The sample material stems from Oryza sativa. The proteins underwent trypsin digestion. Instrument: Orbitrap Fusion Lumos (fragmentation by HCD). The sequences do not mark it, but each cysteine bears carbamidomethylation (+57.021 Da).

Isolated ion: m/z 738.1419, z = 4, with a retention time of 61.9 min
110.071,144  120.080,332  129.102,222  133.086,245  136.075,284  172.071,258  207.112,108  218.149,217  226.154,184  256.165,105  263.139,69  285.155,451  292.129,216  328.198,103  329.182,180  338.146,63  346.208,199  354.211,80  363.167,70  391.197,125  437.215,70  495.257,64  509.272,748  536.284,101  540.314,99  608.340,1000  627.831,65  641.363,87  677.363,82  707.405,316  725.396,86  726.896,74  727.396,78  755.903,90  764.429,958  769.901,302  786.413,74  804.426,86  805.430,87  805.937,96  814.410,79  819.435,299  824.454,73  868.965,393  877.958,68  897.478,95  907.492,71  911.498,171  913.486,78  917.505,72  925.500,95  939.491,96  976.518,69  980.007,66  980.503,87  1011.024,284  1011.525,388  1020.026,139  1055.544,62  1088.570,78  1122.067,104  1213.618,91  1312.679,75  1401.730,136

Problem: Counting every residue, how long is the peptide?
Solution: 28 residues.

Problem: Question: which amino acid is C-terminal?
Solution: It is lysine (K).

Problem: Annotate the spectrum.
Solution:
mz,ion
110.071,imm. H
120.080,imm. F
129.102,y_1-H2O
136.075,imm. Y
172.071,b_2
218.149,y_2
226.154,int. PK
256.165,int. VVG
263.139,int. VY
285.155,b_3
292.129,int. YQ
328.198,y_3-H2O
329.182,y_3-NH3
338.146,int. AEH
346.208,y_3
354.211,y_6++
363.167,int. YQA
391.197,int. VYQ
437.215,int. AEHV
509.272,y_4
540.314,int. PKQSV
608.340,y_5
641.363,int. PKQSVT
707.405,y_6
725.396,b_7
764.429,y_7
769.901,b_14++
819.435,b_15++
824.454,b_8
868.965,b_16++
897.478,b_17++
907.492,b_9-H2O
911.498,y_8
925.500,b_9
939.491,b_18-NH3++
976.518,b_19++
1011.024,b_20-H2O++
1011.525,b_20-NH3++
1020.026,b_20++
1055.544,y_10
1088.570,b_10
1122.067,b_22++
1213.618,y_12
1312.679,y_13
1401.730,b_13

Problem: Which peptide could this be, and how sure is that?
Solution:
  NGLPKQSVTYIAEHVVGTGSFGVVYQAK - confident, 99%

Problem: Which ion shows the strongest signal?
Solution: m/z 608.340 is due to y_5, that is, the last 5 residues (VYQAK), charge 1+.

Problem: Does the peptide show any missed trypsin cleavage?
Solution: 1 (after K5).

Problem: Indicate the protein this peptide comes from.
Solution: non-specific serine/threonine protein kinase (Os03g0841800, Q0DLX0), residues 77 to 104.